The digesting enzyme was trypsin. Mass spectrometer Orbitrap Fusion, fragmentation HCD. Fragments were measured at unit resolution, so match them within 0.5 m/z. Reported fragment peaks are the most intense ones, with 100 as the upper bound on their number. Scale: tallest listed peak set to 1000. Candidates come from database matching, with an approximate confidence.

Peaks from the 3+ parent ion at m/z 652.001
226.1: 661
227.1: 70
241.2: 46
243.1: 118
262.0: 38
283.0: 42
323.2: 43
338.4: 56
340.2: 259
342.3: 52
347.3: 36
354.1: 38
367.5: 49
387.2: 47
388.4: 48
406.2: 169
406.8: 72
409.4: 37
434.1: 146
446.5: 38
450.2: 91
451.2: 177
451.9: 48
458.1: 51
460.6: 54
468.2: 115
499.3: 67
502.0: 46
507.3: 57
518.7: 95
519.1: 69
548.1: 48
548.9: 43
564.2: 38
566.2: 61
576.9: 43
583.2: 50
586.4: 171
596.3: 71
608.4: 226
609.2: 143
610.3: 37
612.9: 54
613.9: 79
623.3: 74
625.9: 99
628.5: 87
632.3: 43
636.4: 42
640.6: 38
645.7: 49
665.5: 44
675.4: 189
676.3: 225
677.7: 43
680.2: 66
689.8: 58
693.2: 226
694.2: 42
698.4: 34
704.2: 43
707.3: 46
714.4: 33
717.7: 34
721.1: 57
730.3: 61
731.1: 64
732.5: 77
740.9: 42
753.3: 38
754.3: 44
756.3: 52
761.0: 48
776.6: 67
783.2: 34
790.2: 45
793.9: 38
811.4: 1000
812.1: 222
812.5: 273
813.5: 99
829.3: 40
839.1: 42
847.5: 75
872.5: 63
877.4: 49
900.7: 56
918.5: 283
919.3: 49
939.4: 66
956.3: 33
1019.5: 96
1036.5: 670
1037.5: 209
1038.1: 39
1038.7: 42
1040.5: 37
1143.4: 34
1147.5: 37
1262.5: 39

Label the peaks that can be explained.
226.1  b2
323.2  b3-NH3
340.2  b3
406.2  y7^2
450.2  b4-H2O
468.2  b4
518.7  y9^2
586.4  y5
675.4  b6-H2O
693.2  b6
694.2  b6+i
714.4  y6
811.4  y7
918.5  b8
939.4  y8
1019.5  y9-NH3
1036.5  y9
1037.5  y9+i

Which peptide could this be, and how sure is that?
QPNQPQPQPQPQQVRPS
P(correct): 99%
Competing matches: none in contention

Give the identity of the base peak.
For m/z 811.4, the assignment is y7: the last 7 residues (PQQVRPS), charge 1+.

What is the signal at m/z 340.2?
You are looking at b3 at m/z 340.2, which corresponds to the first 3 residues (QPN), charge 1+.

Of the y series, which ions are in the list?
y5, y6, y7, y8 and y9.

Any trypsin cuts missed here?
No missed sites.